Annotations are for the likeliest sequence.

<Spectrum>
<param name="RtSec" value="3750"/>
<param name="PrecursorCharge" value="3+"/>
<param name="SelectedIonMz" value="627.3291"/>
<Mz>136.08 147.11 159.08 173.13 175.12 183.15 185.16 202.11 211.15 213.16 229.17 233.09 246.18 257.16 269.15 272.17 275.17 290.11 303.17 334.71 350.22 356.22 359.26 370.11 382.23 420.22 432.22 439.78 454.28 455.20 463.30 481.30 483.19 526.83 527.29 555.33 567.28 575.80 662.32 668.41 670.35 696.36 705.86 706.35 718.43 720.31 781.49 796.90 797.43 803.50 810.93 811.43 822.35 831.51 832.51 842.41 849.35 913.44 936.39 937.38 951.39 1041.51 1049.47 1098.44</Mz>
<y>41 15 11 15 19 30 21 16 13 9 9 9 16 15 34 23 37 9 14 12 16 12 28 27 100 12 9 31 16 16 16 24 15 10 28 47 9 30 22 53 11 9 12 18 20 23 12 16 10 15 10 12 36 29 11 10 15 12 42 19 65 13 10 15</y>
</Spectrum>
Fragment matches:
ion	m/z
y(1) +R	175.12
y(3) +QE	432.22
y(5) +C(+57.02)Q	720.31
y(6) +E	849.35
y(7) +S	936.39
y(8) +I	1049.47
b(2) +IV	213.16
b(3) +H	350.22
b(4) +L	463.30
b(7) +PTG	718.43
b(8) +I	831.51
a(2)	185.16
Possible identities:
1) IVHLPTGIISEC(+57.02)QQER: 99%
Formula: C80H134N24O26S; Matched intensity: 17%; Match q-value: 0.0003; From protein: Peptide chain release factor 1-like, mitochondrial (Mtrf1l, Q8BJU9); Position in protein: 256-271; Order not shown by the fragments: I1-V2, P5-G7, C12-Q13, Q14-E15

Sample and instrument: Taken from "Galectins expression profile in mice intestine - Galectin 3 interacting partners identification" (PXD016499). Organism: Mus musculus. Sample conditions: strain: C57BL/6; material: jejunum enterocytes. Protease for the digest: trypsin. The spectra were recorded with HCD fragmentation.